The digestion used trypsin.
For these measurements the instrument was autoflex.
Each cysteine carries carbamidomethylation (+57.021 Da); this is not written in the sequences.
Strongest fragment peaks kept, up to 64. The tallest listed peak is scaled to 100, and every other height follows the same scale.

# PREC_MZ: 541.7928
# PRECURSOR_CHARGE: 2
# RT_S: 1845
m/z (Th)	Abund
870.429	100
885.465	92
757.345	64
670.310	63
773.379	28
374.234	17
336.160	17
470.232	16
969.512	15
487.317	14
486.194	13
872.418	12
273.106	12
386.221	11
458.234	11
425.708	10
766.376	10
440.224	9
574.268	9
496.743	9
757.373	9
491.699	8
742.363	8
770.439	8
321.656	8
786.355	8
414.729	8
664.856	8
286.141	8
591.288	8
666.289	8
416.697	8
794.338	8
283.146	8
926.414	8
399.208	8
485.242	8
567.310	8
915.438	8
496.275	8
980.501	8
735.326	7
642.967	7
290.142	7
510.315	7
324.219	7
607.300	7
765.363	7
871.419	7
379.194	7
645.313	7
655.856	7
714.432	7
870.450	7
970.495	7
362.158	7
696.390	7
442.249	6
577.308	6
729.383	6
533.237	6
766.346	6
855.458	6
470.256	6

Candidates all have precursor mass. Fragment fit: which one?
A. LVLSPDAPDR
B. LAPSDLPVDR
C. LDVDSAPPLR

A
The matched b and y ions number 6 for A, 2 for B and 1 for C.

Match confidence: 0.99
Explained peaks:
- y2, 290.142
- y4-H2O, 440.224
- y4, 458.234
- y6, 670.310
- b7, 696.390
- y7, 757.345
- y8, 870.429